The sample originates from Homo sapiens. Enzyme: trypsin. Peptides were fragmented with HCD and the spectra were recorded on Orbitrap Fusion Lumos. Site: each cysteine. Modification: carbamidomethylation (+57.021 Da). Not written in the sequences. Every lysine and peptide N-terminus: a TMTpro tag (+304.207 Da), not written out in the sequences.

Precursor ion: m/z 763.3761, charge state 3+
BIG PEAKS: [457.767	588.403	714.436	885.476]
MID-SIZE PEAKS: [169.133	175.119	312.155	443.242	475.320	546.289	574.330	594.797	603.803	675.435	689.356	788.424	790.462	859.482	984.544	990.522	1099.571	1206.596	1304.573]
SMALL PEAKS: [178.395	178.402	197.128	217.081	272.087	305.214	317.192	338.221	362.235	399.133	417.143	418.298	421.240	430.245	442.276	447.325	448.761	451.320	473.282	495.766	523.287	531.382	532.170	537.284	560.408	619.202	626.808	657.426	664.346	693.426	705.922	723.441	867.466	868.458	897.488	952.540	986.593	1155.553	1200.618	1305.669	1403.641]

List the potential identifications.
GLLSDS[+79.9663]MTDVPVDTGVAAR
ID confidence: 99%

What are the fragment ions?
y1 (175.119), y3 (317.192), y5 (473.282), y6 (574.330), y7 (689.356), y8 (788.424), y9 (885.476), y9(2+) (443.242), y10 (984.544), y11 (1099.571), y12 (1200.618), b1 (362.235), b2 (475.320), b3 (588.403), b4 (675.435), b5 (790.462), b9 (1304.573), b10 (1403.641), y9-18 (867.466), y9-17 (868.458), b4-18 (657.426), b6-98 (859.482), b7-98 (990.522), b9-98 (1206.596), b10-98 (1305.669), a2 (447.325), a3 (560.408), VP-28 internal (169.133), VP internal (197.128), TD internal (217.081), DVP internal (312.155), tag ion (305.214)

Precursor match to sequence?
The mass error is -1.2 ppm, as the calculated m/z is 763.3770.

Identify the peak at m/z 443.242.
The ion y9(2+) accounts for m/z 443.242: the last 9 residues (PVDTGVAAR), charge 2+.